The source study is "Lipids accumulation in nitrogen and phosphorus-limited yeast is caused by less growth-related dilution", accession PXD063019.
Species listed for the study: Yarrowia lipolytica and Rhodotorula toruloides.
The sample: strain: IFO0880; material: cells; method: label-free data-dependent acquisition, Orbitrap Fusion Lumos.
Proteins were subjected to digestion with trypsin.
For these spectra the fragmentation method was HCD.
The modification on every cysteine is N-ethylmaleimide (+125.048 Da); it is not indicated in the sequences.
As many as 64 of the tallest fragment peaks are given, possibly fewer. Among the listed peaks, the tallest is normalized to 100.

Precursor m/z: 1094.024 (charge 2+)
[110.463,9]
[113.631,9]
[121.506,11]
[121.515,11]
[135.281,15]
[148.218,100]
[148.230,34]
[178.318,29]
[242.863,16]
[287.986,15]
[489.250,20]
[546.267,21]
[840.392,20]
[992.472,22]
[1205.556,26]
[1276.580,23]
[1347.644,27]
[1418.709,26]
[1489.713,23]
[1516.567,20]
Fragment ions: y5 = 489.250, y6 +G = 546.267, y11 = 992.472, y14 +AAA = 1205.556, y16 +AA = 1347.644, y17 +A = 1418.709, y18 +A = 1489.713, b11 = 840.392
Ranked matches:
#1 GMPGAAAAAAAAAAAAGANGFGPGMGK (fairly confident)
PTMs: none
Order not fixed by the main ion series: G1-A9, G17-F21, P23-K27